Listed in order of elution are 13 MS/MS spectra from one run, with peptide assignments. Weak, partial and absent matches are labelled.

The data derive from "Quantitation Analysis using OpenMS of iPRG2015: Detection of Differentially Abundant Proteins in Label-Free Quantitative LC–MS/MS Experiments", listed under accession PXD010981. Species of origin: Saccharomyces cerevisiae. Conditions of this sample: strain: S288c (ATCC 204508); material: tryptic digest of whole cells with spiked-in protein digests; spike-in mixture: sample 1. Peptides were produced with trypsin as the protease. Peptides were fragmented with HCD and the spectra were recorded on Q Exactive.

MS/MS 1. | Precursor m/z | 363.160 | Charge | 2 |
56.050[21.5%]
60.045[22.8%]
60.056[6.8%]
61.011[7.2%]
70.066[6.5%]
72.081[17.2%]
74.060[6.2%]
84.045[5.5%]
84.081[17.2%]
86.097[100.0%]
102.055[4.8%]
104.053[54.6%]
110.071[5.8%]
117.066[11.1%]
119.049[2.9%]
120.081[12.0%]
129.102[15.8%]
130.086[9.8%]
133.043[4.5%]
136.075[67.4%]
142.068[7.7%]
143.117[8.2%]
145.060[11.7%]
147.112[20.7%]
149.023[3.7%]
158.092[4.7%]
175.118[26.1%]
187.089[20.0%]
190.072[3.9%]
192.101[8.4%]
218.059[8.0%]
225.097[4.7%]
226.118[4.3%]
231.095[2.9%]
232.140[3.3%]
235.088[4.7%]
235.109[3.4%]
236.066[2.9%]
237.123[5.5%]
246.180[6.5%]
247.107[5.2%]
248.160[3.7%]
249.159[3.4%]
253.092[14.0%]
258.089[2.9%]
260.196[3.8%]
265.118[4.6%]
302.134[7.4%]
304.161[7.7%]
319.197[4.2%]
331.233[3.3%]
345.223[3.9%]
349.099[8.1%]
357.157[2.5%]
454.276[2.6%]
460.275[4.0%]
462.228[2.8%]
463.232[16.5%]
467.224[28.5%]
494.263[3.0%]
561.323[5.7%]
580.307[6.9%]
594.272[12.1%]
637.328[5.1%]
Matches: no peptide assigned

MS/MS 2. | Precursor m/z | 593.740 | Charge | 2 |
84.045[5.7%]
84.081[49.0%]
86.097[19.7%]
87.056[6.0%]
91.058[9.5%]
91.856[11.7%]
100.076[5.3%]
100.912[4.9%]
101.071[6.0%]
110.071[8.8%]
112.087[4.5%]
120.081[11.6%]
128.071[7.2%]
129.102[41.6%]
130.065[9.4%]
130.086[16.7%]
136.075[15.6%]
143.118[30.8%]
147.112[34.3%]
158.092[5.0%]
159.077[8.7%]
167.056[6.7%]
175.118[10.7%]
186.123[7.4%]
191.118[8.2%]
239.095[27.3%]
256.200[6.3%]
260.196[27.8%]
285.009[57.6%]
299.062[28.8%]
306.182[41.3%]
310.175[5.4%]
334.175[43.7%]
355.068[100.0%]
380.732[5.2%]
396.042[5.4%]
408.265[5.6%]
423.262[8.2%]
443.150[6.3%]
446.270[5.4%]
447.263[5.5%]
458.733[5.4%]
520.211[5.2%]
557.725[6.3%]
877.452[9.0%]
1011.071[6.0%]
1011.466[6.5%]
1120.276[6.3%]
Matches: none found

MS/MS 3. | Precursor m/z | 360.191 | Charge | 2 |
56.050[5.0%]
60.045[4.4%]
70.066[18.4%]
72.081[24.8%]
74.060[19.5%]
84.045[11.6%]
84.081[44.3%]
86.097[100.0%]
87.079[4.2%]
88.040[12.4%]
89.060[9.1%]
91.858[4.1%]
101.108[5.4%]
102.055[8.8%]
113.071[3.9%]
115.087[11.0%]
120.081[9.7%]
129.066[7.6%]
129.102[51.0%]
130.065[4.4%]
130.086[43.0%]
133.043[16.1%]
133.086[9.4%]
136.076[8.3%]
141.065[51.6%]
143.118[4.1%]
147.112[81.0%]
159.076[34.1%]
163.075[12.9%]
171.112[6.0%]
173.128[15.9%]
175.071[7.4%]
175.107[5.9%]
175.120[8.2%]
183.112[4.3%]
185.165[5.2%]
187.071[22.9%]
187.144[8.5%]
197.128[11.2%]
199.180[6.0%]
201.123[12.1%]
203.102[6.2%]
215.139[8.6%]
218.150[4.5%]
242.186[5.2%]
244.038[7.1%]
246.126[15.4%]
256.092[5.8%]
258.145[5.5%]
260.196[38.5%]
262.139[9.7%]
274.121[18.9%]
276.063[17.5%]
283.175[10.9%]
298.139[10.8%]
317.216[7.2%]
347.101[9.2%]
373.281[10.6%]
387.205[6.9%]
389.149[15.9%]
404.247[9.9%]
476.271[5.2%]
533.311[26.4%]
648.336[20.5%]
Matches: none found

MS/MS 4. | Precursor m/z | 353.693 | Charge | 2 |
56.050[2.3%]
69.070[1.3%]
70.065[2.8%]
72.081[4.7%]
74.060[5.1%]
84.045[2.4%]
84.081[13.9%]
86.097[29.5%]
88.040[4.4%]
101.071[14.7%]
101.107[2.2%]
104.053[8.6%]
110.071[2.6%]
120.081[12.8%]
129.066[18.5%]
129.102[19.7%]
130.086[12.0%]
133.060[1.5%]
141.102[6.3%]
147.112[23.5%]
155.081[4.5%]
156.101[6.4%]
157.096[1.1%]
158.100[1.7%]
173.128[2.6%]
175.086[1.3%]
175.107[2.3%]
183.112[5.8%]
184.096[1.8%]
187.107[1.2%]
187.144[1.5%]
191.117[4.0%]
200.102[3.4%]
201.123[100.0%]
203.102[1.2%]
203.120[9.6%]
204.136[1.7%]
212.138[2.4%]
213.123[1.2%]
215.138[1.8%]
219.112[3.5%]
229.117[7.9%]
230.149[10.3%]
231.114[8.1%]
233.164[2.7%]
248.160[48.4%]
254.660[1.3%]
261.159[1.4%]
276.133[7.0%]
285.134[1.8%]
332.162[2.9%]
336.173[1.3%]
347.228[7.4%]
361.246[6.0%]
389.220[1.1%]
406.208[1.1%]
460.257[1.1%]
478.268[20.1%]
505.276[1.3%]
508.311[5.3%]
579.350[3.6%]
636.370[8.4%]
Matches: unknown

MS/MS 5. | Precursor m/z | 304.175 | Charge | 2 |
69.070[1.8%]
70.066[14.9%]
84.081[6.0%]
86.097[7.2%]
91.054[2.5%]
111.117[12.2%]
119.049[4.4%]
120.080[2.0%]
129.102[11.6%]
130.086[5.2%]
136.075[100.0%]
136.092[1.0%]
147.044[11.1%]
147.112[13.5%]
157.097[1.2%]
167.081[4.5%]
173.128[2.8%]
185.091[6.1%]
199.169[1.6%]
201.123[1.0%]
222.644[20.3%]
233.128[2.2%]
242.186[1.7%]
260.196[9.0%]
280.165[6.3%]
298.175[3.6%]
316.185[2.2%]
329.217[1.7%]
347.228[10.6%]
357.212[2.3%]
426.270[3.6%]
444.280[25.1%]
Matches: unidentified

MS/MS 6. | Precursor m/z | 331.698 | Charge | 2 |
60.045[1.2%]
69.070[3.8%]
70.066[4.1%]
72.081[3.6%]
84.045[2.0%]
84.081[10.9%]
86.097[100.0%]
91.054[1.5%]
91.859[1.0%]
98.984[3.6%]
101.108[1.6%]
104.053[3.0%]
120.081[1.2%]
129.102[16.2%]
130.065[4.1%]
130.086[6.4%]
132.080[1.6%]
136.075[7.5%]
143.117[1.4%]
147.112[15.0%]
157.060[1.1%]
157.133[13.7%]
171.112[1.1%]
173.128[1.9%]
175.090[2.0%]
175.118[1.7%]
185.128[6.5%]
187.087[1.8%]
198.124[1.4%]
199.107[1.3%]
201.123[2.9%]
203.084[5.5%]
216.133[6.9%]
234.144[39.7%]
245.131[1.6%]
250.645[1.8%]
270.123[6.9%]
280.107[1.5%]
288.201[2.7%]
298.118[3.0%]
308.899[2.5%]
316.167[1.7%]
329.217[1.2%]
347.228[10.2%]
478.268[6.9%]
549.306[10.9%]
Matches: no peptide assigned

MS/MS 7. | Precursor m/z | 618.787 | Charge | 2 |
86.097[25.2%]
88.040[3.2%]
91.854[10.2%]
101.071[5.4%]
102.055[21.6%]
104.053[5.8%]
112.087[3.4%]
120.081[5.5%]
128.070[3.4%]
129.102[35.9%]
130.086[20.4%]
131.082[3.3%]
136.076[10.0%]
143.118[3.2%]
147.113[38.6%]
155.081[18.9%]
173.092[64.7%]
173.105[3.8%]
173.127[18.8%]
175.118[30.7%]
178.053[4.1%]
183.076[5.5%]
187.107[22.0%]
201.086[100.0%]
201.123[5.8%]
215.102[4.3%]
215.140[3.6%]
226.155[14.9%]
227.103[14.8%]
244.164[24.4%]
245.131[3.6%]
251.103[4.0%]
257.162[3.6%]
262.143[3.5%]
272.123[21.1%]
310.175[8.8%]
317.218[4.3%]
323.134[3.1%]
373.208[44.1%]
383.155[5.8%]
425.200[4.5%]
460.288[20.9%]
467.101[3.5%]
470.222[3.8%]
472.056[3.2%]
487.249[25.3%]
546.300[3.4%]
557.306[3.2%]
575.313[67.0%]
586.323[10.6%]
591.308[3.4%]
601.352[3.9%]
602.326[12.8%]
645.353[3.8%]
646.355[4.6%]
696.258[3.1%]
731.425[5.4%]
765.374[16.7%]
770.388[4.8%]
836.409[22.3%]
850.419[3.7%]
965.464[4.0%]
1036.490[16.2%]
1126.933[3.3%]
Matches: none found

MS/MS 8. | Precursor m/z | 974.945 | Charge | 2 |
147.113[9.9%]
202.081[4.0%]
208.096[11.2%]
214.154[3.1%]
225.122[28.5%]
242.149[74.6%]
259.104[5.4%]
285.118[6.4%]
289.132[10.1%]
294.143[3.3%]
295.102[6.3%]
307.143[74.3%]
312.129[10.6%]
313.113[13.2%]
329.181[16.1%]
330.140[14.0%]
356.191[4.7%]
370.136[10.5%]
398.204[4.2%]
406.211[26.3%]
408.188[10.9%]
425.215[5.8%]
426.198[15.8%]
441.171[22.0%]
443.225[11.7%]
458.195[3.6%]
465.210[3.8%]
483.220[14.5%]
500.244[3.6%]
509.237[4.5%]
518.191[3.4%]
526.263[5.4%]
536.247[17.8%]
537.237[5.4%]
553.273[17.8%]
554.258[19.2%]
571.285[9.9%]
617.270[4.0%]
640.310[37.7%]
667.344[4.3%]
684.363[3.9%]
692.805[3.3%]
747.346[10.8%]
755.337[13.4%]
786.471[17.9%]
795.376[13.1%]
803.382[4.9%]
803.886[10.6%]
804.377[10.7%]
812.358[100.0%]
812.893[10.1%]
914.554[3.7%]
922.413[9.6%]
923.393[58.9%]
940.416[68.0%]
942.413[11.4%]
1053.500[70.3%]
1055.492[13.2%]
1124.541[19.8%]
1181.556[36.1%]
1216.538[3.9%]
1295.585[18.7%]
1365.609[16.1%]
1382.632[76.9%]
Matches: no reliable match

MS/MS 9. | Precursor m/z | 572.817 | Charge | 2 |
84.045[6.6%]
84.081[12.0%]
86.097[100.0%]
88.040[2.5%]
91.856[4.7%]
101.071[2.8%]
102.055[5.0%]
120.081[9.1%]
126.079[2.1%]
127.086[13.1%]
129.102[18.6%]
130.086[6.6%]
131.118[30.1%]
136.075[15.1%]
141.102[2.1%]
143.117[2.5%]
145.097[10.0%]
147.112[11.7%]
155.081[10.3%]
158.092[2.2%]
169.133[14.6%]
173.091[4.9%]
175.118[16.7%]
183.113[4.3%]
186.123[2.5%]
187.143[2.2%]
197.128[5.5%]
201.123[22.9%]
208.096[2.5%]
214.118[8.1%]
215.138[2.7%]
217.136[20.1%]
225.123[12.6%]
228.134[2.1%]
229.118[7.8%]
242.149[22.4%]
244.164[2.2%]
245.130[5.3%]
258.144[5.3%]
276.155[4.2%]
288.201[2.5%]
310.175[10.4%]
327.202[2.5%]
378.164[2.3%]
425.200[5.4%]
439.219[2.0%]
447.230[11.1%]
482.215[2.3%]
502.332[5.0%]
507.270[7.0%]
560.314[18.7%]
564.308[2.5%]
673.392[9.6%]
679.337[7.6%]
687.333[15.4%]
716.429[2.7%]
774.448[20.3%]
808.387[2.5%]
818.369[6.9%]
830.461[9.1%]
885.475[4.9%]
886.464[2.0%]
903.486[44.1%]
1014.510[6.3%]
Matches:
#1 LQETLLNSAR 95%
Modifications: none; Intensity explained: 48%; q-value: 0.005; Protein match: Transcriptional regulatory protein RXT3 (RXT3, Q07458)
Assigned peaks: 84.045 immonium E-H2O, 86.097 immonium L/I, 101.071 immonium Q, 102.055 immonium E, 158.092 y(1)-NH3, 175.118 y(1), 187.143 internal TL-CO, 197.128 internal TL-H2O, 215.138 internal TL, 225.123 b(2)-NH3, 228.134 internal LN, 242.149 b(2), 447.230 y(4), 507.270 y(9)-H2O^2+, 560.314 y(5), 564.308 prec-NH3^2+, 673.392 y(6), 774.448 y(7), 885.475 y(8)-H2O, 886.464 y(8)-NH3, 903.486 y(8), 1014.510 y(9)-NH3

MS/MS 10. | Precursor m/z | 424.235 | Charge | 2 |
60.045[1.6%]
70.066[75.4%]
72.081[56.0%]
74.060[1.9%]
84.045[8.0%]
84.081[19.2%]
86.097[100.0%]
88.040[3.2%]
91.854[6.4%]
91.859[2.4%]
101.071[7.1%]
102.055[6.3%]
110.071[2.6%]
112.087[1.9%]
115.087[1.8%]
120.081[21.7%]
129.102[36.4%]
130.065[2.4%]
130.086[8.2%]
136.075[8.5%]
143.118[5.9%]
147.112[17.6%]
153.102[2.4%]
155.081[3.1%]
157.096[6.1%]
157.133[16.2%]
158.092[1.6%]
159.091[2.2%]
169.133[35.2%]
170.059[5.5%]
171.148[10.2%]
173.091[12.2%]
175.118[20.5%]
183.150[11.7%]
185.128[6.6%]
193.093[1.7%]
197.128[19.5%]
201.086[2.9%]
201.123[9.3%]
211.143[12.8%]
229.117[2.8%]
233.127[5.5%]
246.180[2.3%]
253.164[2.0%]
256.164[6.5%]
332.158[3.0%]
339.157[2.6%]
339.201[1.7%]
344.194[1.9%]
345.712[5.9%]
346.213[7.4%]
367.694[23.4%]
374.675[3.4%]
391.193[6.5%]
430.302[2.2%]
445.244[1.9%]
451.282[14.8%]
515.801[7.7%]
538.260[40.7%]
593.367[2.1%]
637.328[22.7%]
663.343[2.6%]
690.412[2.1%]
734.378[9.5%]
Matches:
#1 LPVFTDR 75%
#2 other 25%
Assigned peaks: 70.066 immonium P, 72.081 immonium V, 74.060 immonium T, 86.097 immonium L/I, 88.040 immonium D, 112.087 immonium R-NH3, 120.081 immonium F, 158.092 y(1)-NH3, 169.133 internal PV-CO, 175.118 y(1), 183.150 a(2), 197.128 internal PV, 211.143 b(2), 344.194 internal PVF, 367.694 y(6)^2+, 391.193 y(3), 445.244 internal PVFT, 538.260 y(4), 637.328 y(5), 734.378 y(6)

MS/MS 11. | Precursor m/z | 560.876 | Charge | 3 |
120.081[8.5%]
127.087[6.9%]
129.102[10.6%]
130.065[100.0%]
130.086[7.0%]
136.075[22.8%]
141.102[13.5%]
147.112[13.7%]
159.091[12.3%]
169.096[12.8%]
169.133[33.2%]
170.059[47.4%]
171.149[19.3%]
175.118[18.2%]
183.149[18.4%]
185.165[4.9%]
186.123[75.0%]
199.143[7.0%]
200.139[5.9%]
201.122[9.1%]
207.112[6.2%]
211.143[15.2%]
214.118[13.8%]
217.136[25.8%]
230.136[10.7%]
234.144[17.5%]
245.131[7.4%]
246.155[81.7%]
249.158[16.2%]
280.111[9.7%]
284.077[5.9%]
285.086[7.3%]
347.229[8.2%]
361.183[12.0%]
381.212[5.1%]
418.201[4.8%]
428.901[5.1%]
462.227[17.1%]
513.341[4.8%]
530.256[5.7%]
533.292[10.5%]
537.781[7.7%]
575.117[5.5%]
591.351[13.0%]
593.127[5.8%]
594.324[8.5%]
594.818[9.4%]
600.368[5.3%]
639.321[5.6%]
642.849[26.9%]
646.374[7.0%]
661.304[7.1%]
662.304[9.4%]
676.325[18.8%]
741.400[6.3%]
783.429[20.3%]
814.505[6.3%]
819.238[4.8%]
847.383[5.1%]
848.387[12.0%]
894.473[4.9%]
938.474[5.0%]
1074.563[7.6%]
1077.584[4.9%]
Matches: no confident match

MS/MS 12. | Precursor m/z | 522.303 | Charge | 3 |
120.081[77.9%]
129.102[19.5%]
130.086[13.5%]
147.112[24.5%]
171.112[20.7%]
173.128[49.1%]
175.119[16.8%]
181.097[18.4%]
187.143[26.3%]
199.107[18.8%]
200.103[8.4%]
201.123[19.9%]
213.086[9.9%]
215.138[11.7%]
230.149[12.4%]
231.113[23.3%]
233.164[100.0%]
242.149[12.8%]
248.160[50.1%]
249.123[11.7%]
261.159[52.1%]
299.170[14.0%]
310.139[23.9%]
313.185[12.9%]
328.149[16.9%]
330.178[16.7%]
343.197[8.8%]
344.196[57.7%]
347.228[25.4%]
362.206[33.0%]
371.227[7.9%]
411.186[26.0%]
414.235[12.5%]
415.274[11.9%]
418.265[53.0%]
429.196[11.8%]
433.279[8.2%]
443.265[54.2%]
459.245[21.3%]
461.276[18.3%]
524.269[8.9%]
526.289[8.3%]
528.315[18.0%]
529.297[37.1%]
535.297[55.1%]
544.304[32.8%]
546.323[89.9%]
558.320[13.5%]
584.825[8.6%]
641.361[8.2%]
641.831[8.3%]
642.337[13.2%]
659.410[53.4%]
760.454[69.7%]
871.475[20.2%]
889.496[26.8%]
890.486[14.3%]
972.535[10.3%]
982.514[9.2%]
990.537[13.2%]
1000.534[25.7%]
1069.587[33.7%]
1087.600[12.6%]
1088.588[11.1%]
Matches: none found

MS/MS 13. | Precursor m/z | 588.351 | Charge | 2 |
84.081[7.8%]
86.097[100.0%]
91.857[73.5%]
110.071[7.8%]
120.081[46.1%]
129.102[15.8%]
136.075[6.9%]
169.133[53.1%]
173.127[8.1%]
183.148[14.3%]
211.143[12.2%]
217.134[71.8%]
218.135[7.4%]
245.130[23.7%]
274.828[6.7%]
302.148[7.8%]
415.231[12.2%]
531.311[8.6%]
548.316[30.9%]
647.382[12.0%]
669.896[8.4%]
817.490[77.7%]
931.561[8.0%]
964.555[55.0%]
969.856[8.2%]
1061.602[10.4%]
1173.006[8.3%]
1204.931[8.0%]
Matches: none found